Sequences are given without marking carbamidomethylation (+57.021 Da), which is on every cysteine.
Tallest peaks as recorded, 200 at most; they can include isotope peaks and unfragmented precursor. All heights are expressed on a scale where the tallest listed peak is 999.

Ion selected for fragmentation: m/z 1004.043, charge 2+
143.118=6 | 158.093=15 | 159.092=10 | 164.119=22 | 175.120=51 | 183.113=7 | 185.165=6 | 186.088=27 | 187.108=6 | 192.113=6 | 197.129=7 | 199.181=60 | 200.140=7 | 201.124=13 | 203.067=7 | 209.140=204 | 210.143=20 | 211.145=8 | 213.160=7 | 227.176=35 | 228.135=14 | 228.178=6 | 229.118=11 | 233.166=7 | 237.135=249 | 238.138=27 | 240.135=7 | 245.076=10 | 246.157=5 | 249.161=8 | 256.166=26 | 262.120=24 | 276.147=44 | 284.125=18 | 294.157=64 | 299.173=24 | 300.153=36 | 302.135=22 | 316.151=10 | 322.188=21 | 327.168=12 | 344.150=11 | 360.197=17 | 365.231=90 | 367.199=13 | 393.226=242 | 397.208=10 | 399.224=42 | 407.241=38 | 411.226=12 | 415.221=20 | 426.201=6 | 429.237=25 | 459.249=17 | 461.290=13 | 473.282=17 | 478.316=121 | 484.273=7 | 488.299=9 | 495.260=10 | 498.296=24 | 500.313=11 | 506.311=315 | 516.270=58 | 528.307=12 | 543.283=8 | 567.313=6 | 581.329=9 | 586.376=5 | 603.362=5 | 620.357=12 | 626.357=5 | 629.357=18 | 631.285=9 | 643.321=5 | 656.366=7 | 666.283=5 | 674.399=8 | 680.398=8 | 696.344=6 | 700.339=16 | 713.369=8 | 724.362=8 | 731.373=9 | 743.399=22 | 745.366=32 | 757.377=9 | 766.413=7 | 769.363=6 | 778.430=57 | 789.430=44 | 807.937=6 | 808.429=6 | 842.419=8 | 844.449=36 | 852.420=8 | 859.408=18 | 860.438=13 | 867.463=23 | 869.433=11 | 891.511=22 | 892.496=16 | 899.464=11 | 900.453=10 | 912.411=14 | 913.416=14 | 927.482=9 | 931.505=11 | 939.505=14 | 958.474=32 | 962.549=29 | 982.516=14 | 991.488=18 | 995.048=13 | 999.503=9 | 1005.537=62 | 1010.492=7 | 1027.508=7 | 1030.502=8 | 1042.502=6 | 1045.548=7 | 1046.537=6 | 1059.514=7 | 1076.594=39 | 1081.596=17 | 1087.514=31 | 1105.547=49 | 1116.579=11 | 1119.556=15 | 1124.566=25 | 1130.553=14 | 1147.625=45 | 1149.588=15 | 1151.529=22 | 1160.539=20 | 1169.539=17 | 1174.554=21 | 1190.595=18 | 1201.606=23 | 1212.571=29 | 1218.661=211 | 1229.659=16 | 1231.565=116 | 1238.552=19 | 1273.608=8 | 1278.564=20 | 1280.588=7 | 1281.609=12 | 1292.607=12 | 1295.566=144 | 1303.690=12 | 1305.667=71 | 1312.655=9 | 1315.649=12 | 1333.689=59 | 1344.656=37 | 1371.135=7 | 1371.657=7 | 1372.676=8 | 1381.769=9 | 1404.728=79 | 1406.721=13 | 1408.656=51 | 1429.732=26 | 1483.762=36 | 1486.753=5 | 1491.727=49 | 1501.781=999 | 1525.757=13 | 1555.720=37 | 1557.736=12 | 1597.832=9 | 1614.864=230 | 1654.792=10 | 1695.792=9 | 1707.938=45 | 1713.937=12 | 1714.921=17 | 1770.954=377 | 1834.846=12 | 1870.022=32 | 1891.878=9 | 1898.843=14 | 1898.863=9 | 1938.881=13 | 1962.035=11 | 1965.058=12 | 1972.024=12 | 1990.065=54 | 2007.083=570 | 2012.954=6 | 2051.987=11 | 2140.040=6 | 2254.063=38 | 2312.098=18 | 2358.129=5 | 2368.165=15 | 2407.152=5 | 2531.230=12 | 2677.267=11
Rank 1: HVGVLPADAANALGTFINAR - 99%
PTMs: none | Matched intensity: 63% | Bonds covered: 18 of 19 | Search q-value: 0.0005 | Source protein: UDP-N-acetylmuramate--L-alanyl-gamma-D-glutamyl-meso-2,6-diaminoheptandioate ligase (mpl, A0A7H8U9Q1) | Taxon: Enterobacter cloacae | Residues whose order the peaks leave open: G14-T15
Explained peaks: 1501.781 [y15+], 2007.083 [precursor+], 1770.954 [y18+], 506.311 [b5+], 237.135 [b2+], 393.226 [b4+], 1614.864 [y16+], 1218.661 [y12+], 209.140 [a2+], 478.316 [a5+], 365.231 [a4+], 1404.728 [y14+], 294.157 [b3+], 1333.689 [y13+], 778.430 [y7+], 175.120 [y1+], 1147.625 [y11+], 789.430 [b8+], 276.147 [b3-H2O+], 1076.594 [y10+], 1483.762 [y15-H2O+], 1870.022 [y19+], 962.549 [y9+], 238.138 [b2+ isotope], 186.088 [internal-AN], 256.166 [internal-VGV], 299.173 [internal-NAL], 891.511 [y8+], 210.143 [a2+ isotope], 284.125 [internal-PAD], 360.197 [y3+], 473.282 [y4+], 1229.659 [b13+], 158.093 [y1-NH3+], 228.135 [internal-IN], 995.048 [precursor-H2O++], 620.357 [y5+], 1713.937 [y17+], 1116.579 [b12+], 931.505 [b10+], 397.208 [internal-LPAD], 488.299 [b5-H2O+], 1597.832 [y16-NH3+], 674.399 [b7+], 211.145 [internal-LP], 213.160 [internal-VL], 1045.548 [b11+], 200.140 [internal-IN-CO], 185.165 [internal-VL-CO], 426.201 [internal-PADAA], 807.937 [y16++], 603.362 [b6+], 246.157 [y2+]

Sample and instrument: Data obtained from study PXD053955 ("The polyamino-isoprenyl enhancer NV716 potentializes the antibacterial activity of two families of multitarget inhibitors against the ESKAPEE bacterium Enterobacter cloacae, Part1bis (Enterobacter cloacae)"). The sample was taken from Enterobacter cloacae. Sample conditions: strain: ATCC 23355; material: cell lysate; extract: streptavidin enrichment of click-labelled proteins. The digestion used trypsin. Tandem mass spectra were obtained on Q Exactive Plus. Peaks come from MaxQuant's processed lists, in which most multiply charged fragments are given as 1+.